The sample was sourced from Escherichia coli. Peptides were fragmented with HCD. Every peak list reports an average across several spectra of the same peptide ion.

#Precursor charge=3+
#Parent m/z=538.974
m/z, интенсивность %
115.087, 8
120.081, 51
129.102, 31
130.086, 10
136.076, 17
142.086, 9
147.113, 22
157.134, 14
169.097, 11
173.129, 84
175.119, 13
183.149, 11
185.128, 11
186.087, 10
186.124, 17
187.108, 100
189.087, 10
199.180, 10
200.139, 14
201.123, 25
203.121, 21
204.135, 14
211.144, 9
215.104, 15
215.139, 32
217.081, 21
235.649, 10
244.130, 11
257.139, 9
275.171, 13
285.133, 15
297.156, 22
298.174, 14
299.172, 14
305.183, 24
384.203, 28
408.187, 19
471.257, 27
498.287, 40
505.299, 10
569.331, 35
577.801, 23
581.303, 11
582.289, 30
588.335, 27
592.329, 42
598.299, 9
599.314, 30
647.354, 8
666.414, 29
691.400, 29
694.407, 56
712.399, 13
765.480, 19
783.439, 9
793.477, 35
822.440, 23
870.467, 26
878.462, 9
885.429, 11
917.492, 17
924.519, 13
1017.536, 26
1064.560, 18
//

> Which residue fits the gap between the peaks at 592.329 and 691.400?
A gap of 99.071 fits valine (V), residue mass 99.068.

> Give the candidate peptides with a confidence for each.
LRPMPVVMVSSLTGK
Reliability: 0.99

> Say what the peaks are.
187.108,y2-NH3
694.407,b6
592.329,y6
498.287,b4
793.477,b7
129.102,y1-H2O
691.400,y7
666.414,a6
201.123,y4-NH3++
305.183,y3
822.440,y8
147.113,y1
765.480,a7
186.124,y2-H2O
298.174,b5++
204.135,y2
175.119,b3-H2O++
924.519,b8
130.086,y1-NH3
505.299,y5
647.354,b12-NH3++